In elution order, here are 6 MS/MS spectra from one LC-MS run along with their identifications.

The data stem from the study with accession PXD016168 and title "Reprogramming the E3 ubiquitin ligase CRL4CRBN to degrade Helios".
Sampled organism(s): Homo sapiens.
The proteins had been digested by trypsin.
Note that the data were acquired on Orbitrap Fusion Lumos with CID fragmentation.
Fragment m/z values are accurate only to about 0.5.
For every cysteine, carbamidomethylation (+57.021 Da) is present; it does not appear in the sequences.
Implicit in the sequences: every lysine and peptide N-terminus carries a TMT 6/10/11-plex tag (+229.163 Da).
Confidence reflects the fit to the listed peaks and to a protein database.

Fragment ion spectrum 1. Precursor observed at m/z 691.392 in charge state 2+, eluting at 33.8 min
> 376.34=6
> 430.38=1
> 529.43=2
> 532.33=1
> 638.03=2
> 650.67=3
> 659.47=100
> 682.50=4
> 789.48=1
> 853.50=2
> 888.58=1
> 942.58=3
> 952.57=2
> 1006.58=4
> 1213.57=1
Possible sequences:
1. SIVTNM[Oxidation]DK | probable
PTMs: oxidation on M6 | Monoisotopic mass: 1380.7688 Da
Annotated peaks: y1 at 376.34, b2 at 430.38, b3 at 529.43, precursor-18(2+) at 682.50, y5 at 853.50, y6 at 952.57, b7 at 1006.58

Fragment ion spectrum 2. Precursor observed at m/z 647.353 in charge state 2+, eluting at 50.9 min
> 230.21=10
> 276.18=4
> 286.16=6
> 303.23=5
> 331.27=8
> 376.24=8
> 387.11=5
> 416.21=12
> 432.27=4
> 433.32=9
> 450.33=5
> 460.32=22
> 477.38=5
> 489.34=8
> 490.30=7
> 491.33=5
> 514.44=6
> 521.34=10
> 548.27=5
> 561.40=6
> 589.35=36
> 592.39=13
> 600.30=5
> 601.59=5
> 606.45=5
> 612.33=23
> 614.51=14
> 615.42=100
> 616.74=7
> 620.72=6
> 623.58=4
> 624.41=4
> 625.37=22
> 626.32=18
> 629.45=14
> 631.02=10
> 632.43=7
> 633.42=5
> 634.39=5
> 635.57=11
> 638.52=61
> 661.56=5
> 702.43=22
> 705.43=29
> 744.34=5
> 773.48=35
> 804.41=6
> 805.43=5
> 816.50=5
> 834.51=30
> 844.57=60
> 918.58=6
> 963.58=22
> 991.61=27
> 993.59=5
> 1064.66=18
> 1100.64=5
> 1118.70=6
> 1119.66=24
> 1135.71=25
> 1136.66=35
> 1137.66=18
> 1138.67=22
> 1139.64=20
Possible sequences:
1. TEEIAAFQR | confident
PTMs: only the fixed ones | Monoisotopic mass: 1292.6928 Da
Annotated peaks: y2-17 at 286.16, b1 at 331.27, y3-17 at 433.32, y3 at 450.33, b2 at 460.32, y4 at 521.34, a3 at 561.40, b3 at 589.35, y5 at 592.39, precursor-18(2+) at 638.52, b4 at 702.43, y6 at 705.43, b5 at 773.48, y7 at 834.51, b6 at 844.57, y8 at 963.58, b7 at 991.61, b8 at 1119.66

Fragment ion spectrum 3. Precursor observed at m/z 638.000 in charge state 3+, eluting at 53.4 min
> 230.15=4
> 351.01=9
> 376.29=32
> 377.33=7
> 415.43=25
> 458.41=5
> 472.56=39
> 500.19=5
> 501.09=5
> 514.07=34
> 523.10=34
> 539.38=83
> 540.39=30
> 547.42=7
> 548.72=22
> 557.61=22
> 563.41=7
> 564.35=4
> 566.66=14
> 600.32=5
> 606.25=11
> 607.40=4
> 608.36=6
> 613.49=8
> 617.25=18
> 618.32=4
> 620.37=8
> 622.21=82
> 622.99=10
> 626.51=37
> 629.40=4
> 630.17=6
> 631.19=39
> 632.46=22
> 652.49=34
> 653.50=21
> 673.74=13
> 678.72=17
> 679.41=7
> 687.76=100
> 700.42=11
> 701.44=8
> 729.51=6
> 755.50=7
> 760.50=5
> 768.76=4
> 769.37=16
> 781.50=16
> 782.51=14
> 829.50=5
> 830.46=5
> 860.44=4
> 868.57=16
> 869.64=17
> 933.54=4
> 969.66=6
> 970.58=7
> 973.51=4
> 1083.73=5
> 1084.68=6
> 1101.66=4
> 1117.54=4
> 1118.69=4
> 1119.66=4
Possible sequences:
1. AFDHENTSELYK | confident
PTMs: only the fixed ones | Monoisotopic mass: 1910.9780 Da
Annotated peaks: b4(2+) at 351.01, y1 at 376.29, y1+i at 377.33, b5(2+) at 415.43, b6(2+) at 472.56, b7(2+) at 523.10, y2 at 539.38, y2+i at 540.39, b3 at 563.41, b8(2+) at 566.66, b9(2+) at 631.19, y3 at 652.49, b10(2+) at 687.76, b4 at 700.42, y4 at 781.50, b5 at 829.50, y5 at 868.57, y6 at 969.66, y7 at 1083.73

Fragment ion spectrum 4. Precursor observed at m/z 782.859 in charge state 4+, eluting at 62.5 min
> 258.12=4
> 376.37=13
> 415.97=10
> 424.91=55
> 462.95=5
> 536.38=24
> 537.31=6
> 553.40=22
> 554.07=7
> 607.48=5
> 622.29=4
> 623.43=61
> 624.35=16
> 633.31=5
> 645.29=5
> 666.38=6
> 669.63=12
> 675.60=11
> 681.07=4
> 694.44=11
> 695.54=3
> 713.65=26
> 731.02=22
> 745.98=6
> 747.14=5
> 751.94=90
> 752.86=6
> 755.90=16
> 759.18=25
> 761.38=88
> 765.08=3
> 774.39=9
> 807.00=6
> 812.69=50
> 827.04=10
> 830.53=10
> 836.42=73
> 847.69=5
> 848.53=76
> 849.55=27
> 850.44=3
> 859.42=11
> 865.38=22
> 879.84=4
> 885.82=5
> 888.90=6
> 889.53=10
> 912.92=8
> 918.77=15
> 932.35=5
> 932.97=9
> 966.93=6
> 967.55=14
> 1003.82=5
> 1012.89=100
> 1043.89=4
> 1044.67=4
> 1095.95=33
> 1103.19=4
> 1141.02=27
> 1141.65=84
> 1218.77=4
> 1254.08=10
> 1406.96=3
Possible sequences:
1. ADHEELCEFRPYSCPCPGASCK | confident
PTMs: only the fixed ones | Monoisotopic mass: 3127.4026 Da
Annotated peaks: y1 at 376.37, y6(2+) at 424.91, b6(2+) at 462.95, y2 at 536.38, y2+i at 537.31, b3 at 553.40, b8(2+) at 607.48, y3 at 623.43, y3+i at 624.35, b14(3+) at 675.60, b9(2+) at 681.07, y4 at 694.44, y4+i at 695.54, b10(2+) at 759.18, b16(3+) at 761.38, y12(2+) at 807.00, b18(3+) at 812.69, y6-18 at 830.53, b19(3+) at 836.42, y6 at 848.53, y6+i at 849.55, b20(3+) at 865.38, b12(2+) at 888.90, b21(3+) at 918.77, b14(2+) at 1012.89, y16(2+) at 1103.19, b16(2+) at 1141.02

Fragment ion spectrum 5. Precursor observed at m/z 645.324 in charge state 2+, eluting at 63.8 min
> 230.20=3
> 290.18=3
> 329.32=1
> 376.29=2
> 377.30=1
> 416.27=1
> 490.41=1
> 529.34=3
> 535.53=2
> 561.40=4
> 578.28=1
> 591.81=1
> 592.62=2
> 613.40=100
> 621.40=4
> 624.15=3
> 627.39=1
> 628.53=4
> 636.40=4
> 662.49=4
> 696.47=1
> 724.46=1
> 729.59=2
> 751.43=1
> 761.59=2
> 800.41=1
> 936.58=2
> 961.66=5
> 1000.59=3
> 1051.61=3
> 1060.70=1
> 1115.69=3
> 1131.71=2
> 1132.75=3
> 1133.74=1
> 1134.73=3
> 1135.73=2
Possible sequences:
1. FLAYM[Oxidation]EDR | probable
PTMs: oxidation on M5 | Monoisotopic mass: 1288.6325 Da
Annotated peaks: y2 at 290.18, b2 at 490.41, b3 at 561.40, precursor-18(2+) at 636.40, b4 at 724.46, b6 at 1000.59, b7 at 1115.69

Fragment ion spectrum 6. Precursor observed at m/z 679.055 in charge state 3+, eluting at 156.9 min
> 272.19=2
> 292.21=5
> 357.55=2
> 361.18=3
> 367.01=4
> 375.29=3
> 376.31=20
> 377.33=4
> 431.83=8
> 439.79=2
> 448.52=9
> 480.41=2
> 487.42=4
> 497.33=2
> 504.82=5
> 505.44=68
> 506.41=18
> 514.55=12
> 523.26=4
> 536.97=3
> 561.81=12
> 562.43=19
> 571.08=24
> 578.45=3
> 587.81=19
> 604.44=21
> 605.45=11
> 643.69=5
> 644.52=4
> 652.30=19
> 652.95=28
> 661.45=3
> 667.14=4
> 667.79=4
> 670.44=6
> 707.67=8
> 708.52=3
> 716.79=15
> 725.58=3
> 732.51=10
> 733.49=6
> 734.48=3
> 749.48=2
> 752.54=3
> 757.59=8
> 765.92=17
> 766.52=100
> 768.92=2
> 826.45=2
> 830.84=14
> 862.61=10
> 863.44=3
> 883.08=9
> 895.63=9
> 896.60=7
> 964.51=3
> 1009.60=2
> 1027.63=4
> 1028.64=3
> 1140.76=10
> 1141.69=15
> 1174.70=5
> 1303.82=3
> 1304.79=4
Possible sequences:
1. GPLSLDNTLYQVEK | confident
PTMs: only the fixed ones | Monoisotopic mass: 2034.1403 Da
Annotated peaks: y1 at 376.31, y1+i at 377.33, y5(2+) at 448.52, y2-18 at 487.42, b3 at 497.33, y2 at 505.44, y2+i at 506.41, b8(2+) at 514.55, b9-18(2+) at 561.81, b9(2+) at 571.08, y3 at 604.44, b10(2+) at 652.30, b11(2+) at 716.79, y4 at 732.51, b12(2+) at 765.92, y12(2+) at 826.45, b13(2+) at 830.84, y5 at 895.63, b8-18 at 1009.60, b8 at 1027.63, b9 at 1140.76, b10 at 1303.82